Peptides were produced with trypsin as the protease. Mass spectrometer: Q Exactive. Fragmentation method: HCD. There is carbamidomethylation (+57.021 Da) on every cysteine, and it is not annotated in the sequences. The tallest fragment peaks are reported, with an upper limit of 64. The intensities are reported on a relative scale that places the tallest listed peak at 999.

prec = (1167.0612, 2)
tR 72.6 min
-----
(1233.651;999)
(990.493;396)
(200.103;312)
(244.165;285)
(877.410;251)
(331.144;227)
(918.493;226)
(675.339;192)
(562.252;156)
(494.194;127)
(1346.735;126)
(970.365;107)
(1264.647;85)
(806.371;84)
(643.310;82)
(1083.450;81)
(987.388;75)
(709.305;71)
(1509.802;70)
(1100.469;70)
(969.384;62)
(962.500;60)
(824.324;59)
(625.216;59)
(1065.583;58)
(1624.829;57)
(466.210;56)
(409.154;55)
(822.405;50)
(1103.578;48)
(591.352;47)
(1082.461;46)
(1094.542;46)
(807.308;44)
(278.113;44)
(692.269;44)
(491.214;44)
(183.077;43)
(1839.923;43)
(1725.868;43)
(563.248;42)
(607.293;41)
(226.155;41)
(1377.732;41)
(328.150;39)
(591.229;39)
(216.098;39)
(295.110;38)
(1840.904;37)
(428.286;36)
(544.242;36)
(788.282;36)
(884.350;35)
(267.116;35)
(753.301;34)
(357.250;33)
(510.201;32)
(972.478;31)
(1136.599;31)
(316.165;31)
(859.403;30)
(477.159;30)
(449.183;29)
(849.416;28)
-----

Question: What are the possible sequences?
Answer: AQMYNTDYIPAFPTEYAIPK - 0.99

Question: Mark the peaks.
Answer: 244.17: y(2), 357.25: y(3), 428.29: y(4), 591.35: y(5), 918.49: y(8), 1136.60: y(10), 1233.65: y(11), 1346.74: y(12), 1509.80: y(13), 1624.83: y(14), 1725.87: y(15), 1839.92: y(16), 200.10: b(2), 331.14: b(3), 824.32: b(7), 987.39: b(8), 1100.47: b(9), 226.16: y(2)-18, 183.08: b(2)-17, 591.23: b(5)-17, 692.27: b(6)-17, 969.38: b(8)-18, 970.37: b(8)-17, 1082.46: b(9)-18, 1083.45: b(9)-17, 216.10: internal NT, 267.12: internal MY-28, 278.11: internal YN, 295.11: internal MY, 316.17: internal PAF, 328.15: internal PTE, 409.15: internal MYN, 491.21: internal PTEY, 510.20: internal MYNT, 562.25: internal PTEYA, 643.31: internal PAFPTE, 675.34: internal PTEYAI

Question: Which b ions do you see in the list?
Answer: b2, b3, b7, b8 and b9.

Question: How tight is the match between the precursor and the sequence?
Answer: With a calculated m/z of 1167.0616, the error comes to -0.3 ppm.

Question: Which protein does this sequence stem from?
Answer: Malic enzyme (PSYICH_LOCUS2304, A0A9P0CJJ4), residues 613 to 632.

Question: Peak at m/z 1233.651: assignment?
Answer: m/z 1233.651 = y(11); the last 11 residues (PAFPTEYAIPK), charge 1+.